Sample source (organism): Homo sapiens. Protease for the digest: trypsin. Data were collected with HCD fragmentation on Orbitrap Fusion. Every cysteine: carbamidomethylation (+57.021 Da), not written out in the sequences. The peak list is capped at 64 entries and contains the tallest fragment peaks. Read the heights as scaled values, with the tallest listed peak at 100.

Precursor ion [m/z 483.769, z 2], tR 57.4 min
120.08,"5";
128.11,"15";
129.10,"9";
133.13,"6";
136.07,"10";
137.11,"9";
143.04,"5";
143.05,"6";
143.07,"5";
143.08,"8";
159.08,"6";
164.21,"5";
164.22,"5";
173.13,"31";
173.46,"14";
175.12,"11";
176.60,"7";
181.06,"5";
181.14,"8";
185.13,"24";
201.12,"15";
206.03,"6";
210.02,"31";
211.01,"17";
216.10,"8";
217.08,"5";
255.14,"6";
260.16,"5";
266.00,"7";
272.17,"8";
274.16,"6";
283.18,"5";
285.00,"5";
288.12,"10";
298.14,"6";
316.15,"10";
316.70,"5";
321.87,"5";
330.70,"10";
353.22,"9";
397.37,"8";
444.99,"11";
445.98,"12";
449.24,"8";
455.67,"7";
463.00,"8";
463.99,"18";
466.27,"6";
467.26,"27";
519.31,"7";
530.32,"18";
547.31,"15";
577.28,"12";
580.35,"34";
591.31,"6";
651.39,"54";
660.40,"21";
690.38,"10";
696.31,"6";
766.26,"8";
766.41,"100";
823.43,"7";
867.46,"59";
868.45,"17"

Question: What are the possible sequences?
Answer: {"VTDALNATR[Label:13C(6)]": "firm, 99%"}

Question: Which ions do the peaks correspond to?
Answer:
173.13,a2+
181.14,y1+
185.13,AL internal
201.12,b2+
217.08,TD internal
288.12,TDA internal
298.14,b3-H2O+
316.15,b3+
353.22,y3+
467.26,y4+
580.35,y5+
651.39,y6+
766.41,y7+
867.46,y8+